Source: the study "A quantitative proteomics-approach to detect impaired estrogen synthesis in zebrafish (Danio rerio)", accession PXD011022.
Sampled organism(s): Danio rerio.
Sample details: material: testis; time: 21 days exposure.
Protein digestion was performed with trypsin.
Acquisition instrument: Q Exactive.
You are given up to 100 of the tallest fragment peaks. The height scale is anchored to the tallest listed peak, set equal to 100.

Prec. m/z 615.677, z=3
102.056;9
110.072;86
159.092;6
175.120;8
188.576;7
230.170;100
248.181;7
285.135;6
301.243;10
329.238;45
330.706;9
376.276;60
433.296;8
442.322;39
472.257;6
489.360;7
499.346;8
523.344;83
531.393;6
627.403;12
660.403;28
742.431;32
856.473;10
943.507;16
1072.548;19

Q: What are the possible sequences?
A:
* [+229.1629]-VIGQDNSEIHFK[+229.1629] (confidence 99%)

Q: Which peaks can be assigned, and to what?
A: 230.17 [tag ion], 110.07 [Imm-H], 523.34 [y2+], 376.28 [y1+], 329.24 [b1+], 442.32 [b2+], 742.43 [b5+], 660.40 [y3+], 1072.55 [b8+], 943.51 [b7+], 627.40 [b4+], 856.47 [b6+], 301.24 [a1+], 102.06 [Imm-E], 330.71 [y3++], 499.35 [b3+], 285.14 [HF internal]

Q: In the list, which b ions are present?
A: b1, b2, b3, b4, b5, b6, b7 and b8.

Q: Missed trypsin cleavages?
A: None were missed.

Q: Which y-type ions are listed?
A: y1, y2 and y3.

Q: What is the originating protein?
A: Small ubiquitin-related modifier 1 (sumo1, Q7SZR5), residues 25 to 36.